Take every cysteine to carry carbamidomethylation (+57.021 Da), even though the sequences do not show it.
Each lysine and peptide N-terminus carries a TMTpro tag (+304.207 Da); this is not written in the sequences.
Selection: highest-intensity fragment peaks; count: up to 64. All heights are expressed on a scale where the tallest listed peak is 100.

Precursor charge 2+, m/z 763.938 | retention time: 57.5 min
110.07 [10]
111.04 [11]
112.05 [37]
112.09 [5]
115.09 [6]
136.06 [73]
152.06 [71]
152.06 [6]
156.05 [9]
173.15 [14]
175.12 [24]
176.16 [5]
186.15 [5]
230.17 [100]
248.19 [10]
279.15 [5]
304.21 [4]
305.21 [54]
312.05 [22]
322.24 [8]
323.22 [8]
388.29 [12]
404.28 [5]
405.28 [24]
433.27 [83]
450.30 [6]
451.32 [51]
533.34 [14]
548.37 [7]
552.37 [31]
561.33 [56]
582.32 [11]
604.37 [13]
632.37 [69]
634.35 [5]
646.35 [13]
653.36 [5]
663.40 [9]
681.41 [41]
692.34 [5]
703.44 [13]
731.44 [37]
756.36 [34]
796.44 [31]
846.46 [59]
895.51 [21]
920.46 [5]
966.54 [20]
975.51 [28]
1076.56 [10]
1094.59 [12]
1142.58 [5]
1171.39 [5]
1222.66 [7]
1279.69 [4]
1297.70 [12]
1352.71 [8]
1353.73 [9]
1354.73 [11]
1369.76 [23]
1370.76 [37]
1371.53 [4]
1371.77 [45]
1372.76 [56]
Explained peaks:
ion	m/z
y1 +K	451.32
y2 +T	552.37
y3 +E	681.41
y4 +D	796.44
y5 +V	895.51
y6 +A	966.54
b1 +Q	433.27
b2 +Q	561.33
b3 +A	632.37
b4 +V	731.44
b5 +D	846.46
b6 +E	975.51
b7 +T	1076.56
y3-H2O	663.40
a1	405.28
a2	533.34
a3	604.37
a4	703.44
intact tag	305.21
Likeliest peptide: QQAVDETK
Est. probability: 99%
Also possible: nothing close
Calculated mass: 1525.8597 Da | Explained intensity: 46% | Bond coverage: 7 of 7 | Species: Homo sapiens | Observed mass: 1525.861 Da | Residues the ladder does not order: none

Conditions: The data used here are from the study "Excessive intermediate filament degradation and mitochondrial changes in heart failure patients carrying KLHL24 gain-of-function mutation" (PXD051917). Derived from Homo sapiens. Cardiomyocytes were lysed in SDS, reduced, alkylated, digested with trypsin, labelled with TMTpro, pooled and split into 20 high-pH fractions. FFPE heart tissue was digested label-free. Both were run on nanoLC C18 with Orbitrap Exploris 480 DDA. The peptides come from proteins digested with trypsin. Acquired on Orbitrap Exploris 480 with HCD.